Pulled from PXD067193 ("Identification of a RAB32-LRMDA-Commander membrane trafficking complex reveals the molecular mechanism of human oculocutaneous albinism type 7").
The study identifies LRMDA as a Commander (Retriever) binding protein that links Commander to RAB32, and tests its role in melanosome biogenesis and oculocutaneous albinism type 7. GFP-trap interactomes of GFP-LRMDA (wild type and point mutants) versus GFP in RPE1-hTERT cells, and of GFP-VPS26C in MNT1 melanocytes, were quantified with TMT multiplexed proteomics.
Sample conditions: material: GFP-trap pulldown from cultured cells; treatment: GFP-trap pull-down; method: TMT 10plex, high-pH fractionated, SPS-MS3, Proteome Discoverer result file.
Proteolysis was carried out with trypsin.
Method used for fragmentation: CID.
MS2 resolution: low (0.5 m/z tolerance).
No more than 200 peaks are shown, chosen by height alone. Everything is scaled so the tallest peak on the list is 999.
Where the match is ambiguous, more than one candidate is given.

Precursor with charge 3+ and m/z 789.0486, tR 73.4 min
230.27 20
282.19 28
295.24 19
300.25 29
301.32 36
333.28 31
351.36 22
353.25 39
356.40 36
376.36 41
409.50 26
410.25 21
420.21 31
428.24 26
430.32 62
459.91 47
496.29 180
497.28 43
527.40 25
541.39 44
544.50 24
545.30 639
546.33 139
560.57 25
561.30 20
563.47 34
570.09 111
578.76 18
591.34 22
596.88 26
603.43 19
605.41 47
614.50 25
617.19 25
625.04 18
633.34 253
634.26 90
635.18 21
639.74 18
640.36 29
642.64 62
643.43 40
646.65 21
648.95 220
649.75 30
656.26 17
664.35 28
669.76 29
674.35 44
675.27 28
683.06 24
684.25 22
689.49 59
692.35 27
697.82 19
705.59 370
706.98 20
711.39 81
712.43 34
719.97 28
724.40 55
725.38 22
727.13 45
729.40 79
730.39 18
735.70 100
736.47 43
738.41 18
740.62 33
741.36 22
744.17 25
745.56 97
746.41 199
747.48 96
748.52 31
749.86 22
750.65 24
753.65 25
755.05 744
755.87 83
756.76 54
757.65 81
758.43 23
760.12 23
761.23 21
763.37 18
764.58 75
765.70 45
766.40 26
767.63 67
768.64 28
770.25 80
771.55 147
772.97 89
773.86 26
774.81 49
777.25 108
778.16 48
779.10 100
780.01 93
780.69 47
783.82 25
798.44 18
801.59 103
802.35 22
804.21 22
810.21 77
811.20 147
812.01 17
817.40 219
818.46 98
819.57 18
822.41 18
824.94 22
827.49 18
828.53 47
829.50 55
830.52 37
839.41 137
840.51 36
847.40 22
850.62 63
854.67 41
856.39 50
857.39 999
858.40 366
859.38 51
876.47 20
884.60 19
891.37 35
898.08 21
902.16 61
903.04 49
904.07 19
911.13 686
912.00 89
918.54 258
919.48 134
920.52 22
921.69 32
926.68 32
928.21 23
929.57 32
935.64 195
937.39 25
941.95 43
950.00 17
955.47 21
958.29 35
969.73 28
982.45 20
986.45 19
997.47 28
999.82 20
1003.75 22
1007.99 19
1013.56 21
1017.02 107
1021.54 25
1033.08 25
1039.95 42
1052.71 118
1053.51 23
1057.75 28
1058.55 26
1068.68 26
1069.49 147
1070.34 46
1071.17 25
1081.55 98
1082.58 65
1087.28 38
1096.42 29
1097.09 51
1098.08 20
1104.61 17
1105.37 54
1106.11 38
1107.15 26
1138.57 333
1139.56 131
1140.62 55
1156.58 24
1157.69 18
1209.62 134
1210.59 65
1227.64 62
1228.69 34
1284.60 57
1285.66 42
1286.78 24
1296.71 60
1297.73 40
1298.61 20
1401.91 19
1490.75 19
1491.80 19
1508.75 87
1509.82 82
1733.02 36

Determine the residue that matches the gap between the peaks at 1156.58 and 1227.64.
The match is alanine (A): gap 71.06, residue mass 71.04.

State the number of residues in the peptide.
Residues: 20.

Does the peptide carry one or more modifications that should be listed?
Yes: a TMT 6/10/11-plex tag on the N-terminus.

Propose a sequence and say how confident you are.
[+229.1629]-AEDPSQPDSAGYTALHYASR
Match confidence: very strong

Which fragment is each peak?
301.32 b_1; 333.28 y_3; 430.32 b_2; 496.29 y_4; 497.28 y_4 M+1; 545.30 b_3; 546.33 b_3 M+1; 570.09 y_10^2; 633.34 y_5; 634.26 y_5 M+1; 648.95 y_12^2; 711.39 b_5-18; 712.43 b_5-18 M+1; 746.41 y_6; 747.48 y_6 M+1; 755.05 y_14^2; 801.59 b_14-18^2; 817.40 y_7; 818.46 y_7 M+1; 839.41 b_6-18; 857.39 b_6; 858.40 b_6 M+1; 911.13 y_17^2; 918.54 y_8; 919.48 y_8 M+1; 935.64 b_16^2; 1017.02 b_17^2; 1052.71 b_18^2; 1069.49 b_8; 1070.34 b_8 M+1; 1081.55 y_9; 1082.58 y_9 M+1; 1138.57 y_10; 1156.58 b_9; 1157.69 b_9 M+1; 1209.62 y_11; 1227.64 b_10; 1228.69 b_10 M+1; 1284.60 b_11; 1285.66 b_11 M+1; 1296.71 y_12; 1297.73 y_12 M+1; 1508.75 y_14; 1509.82 y_14 M+1

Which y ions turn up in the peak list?
y3, y4, y5, y6, y7, y8, y9, y10, y11, y12, y14 and y17.